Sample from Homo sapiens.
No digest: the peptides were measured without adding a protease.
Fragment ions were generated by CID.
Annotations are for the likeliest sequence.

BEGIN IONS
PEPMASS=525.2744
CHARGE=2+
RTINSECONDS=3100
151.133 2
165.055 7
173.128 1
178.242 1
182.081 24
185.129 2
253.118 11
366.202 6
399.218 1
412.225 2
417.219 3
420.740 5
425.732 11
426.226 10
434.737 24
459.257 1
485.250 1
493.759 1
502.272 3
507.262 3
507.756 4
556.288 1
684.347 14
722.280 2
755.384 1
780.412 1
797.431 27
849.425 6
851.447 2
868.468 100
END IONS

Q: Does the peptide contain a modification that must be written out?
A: No modifications to list.

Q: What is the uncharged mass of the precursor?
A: First m/z − 1.00728, then × 2: 1048.534 Da.

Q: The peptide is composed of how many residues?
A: 9 residues long.

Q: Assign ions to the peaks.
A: {"173.128": "a2", "182.081": "y1", "185.129": "internal LA", "253.118": "y2", "366.202": "y3", "399.218": "b7(2+)", "425.732": "b8-18(2+)", "426.226": "b8-17(2+)", "434.737": "b8(2+)", "485.250": "b4", "556.288": "b5", "684.347": "b6", "797.431": "b7", "849.425": "y7", "851.447": "b8-17", "868.468": "b8"}

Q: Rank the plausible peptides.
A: SLFHAQLAY
Estimated probability: 0.99

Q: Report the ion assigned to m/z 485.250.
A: What appears at m/z 485.250 is b4, namely the first 4 residues (SLFH), charge 1+.

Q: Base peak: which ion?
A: The peak at m/z 868.468 is b8: the first 8 residues (SLFHAQLA), charge 1+.